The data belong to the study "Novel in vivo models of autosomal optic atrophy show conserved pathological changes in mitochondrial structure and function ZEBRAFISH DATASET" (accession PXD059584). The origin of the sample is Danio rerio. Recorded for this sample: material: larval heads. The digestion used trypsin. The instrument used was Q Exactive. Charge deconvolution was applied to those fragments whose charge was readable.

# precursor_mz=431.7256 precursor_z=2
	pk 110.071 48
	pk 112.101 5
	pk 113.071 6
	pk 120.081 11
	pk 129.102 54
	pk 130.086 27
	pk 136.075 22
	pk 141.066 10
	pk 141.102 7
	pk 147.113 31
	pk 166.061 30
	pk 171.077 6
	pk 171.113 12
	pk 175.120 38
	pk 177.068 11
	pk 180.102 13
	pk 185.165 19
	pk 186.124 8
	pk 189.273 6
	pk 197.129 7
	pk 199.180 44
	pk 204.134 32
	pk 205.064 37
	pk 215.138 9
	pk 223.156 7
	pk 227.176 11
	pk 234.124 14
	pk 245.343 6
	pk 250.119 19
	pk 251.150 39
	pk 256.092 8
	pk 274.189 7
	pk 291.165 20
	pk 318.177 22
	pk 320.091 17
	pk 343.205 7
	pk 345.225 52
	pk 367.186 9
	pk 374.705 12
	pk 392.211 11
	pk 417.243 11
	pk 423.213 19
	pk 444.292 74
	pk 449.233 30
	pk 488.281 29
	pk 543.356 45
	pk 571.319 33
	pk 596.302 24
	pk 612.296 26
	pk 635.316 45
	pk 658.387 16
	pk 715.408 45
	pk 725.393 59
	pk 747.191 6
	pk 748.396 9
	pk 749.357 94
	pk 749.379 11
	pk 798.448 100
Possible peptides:
#1 M(ox)GDVVAVR	99%
Mods: oxidation on M1 | Precursor error: -1.4 ppm | Matched intensity: 27% | Bond coverage: 7 of 7 | Protein: Fatty acid binding protein 11a (fabp4a, Q66I80) | Residues: 121-128 | Species: Danio rerio | Observed mass: 861.437 Da
Peak assignments:
175.120 → y1
274.189 → y2
345.225 → y3
444.292 → y4
543.356 → y5
658.387 → y6
715.408 → y7
205.064 → b2
320.091 → b3
141.066 → b2-CH4SO
256.092 → b3-CH4SO
177.068 → a2
423.213 → prec-NH3²⁺